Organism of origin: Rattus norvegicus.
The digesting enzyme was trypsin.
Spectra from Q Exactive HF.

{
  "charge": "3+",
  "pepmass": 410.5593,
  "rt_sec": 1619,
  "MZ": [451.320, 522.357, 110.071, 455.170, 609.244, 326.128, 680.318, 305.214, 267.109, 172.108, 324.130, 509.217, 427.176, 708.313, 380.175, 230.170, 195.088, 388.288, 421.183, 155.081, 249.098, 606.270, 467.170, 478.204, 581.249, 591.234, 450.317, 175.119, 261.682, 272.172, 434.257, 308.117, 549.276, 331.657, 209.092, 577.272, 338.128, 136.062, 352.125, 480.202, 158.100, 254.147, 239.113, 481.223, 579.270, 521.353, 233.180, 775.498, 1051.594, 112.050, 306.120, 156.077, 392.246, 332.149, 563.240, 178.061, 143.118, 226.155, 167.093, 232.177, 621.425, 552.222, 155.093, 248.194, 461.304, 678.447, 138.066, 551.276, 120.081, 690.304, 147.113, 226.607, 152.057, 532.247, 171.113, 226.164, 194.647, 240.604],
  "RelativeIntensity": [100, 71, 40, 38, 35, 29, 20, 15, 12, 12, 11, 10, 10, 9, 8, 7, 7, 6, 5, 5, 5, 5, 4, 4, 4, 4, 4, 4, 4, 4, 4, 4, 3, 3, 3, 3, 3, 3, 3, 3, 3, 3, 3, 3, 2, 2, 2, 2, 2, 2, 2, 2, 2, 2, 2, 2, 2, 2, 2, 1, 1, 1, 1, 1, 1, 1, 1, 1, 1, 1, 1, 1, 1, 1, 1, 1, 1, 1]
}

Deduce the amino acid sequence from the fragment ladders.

The precursor ion (m/z 410.5593, charge 3+) has a neutral mass of 1228.656 Da.

y series read C-terminus first; origin at water plus a proton (19.018):
y1 451.320: +432.302 = K(+304.21)
y2 522.357: +71.037 = A
y3 621.425: +99.068 = V
y4 678.447: +57.022 = G
y5 775.498: +97.051 = P
Beyond the last y ion, up to the whole peptide (MH+): 454.17 = an unassigned stretch

b ions in order from the N-terminus, measured from a proton (1.007):
b(n) 326.128: +325.121 = an unassigned stretch
b(n) 455.170: +129.042 = E
b(n) 552.222: +97.052 = P
b(n) 609.244: +57.022 = G
b(n) 708.313: +99.069 = V
Subtract the last b ion from the whole peptide (MH+, less water): 503.34 = a mass that would fit A + K(+304.21)

Reading, N- to C-terminus: [325.121 Da]EPGVAK(+304.21) (unresolved stretches are given as masses).

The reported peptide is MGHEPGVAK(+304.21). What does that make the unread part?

325.121 Da is MGH, whose residues add up to 325.121.
Total: 1228.656 Da calculated, 1228.656 Da from the precursor.

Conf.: 0.99
Assignments: 110.071 [immonium H], 143.118 [int(VA-CO)], 155.081 [int(PG)], 167.093 [int(GH-CO)], 171.113 [int(VA)], 195.088 [int(GH)], 226.164 [y1++], 239.113 [int(HE-CO)], 249.098 [int(HE-H2O)], 261.682 [y2++], 267.109 [int(HE)], 305.214 [cleaved tag], 306.120 [int(GHE-H2O)], 308.117 [b3-H2O], 324.130 [int(GHE)], 326.128 [b3], 421.183 [int(GHEP)], 427.176 [a4], 451.320 [y1], 455.170 [b4], 522.357 [y2], 552.222 [b5], 581.249 [a6], 591.234 [b6-H2O], 609.244 [b6], 621.425 [y3], 678.447 [y4], 680.318 [a7], 690.304 [b7-H2O], 708.313 [b7], 775.498 [y5]